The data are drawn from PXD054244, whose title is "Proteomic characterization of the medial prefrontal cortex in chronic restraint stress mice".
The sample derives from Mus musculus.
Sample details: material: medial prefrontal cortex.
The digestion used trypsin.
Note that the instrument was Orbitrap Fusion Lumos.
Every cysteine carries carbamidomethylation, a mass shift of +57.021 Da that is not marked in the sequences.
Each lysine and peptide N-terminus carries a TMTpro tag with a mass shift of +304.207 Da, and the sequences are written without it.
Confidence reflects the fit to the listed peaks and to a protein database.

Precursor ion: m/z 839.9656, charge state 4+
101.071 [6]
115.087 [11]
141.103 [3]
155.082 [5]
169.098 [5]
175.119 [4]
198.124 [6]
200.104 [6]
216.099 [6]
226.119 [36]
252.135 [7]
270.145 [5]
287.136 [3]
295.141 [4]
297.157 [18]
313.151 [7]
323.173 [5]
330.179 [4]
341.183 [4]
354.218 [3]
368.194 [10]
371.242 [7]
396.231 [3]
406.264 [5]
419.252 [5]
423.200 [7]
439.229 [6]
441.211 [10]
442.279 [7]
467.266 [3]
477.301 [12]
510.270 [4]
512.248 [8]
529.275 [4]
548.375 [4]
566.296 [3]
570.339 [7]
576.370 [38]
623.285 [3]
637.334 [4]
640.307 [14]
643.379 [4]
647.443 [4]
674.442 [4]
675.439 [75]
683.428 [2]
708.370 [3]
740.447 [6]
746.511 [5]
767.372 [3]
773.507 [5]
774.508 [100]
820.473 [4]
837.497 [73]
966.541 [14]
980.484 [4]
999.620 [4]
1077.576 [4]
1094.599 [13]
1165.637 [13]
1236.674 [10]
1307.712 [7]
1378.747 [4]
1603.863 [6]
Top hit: TAVVVPQSQAQPATAPQAAAAQEPGIQAPVR
Match confidence: very high
Other possibilities: none in contention
Calculated monoisotopic mass: 3355.8173 Da; Precursor mass error: +4.8 ppm; Bond coverage: 20 of 30; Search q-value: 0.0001; Order not fixed by the main ion series: P6-Q7, S8-A15, P16-Q17, P29-V30
Annotated peaks:
101.071 [6] <immonium Q>
115.087 [11] <unknown>
141.103 [3] <internal PA-CO>
155.082 [5] <internal PG>
169.098 [5] <internal PA>
175.119 [4] <y1>
198.124 [6] <internal PQ-CO>
200.104 [6] <internal QA>
216.099 [6] <internal QS>
226.119 [36] <internal PQ>
252.135 [7] <internal PAT-H2O>
270.145 [5] <internal PAT>
287.136 [3] <internal SQA>
295.141 [4] <internal PQS-H2O>
297.157 [18] <internal AQP>
313.151 [7] <internal PQS>
323.173 [5] <unknown>
330.179 [4] <unknown>
341.183 [4] <internal PATA>
354.218 [3] <y3-NH3>
368.194 [10] <internal AQPA>
371.242 [7] <y3>
396.231 [3] <unknown>
406.264 [5] <b1>
419.252 [5] <y8^2>
423.200 [7] <unknown>
439.229 [6] <internal PQAAA>
441.211 [10] <internal PQSQ>
442.279 [7] <y4>
467.266 [3] <internal PGIQA>
477.301 [12] <b2>
510.270 [4] <internal PQAAAA>
512.248 [8] <internal PQSQA>
529.275 [4] <unknown>
548.375 [4] <a3>
566.296 [3] <internal PATAPQ>
570.339 [7] <y5>
576.370 [38] <b3>
623.285 [3] <unknown>
637.334 [4] <unknown>
640.307 [14] <internal PQSQAQ>
643.379 [4] <unknown>
647.443 [4] <a4>
674.442 [4] <unknown>
675.439 [75] <b4>
683.428 [2] <y6>
708.370 [3] <unknown>
740.447 [6] <y7>
746.511 [5] <a5>
767.372 [3] <unknown>
773.507 [5] <unknown>
774.508 [100] <b5>
820.473 [4] <y8-NH3>
837.497 [73] <y8>
966.541 [14] <y9>
980.484 [4] <unknown>
999.620 [4] <b7>
1077.576 [4] <y10-NH3>
1094.599 [13] <y10>
1165.637 [13] <y11>
1236.674 [10] <y12>
1307.712 [7] <y13>
1378.747 [4] <y14>
1603.863 [6] <y16>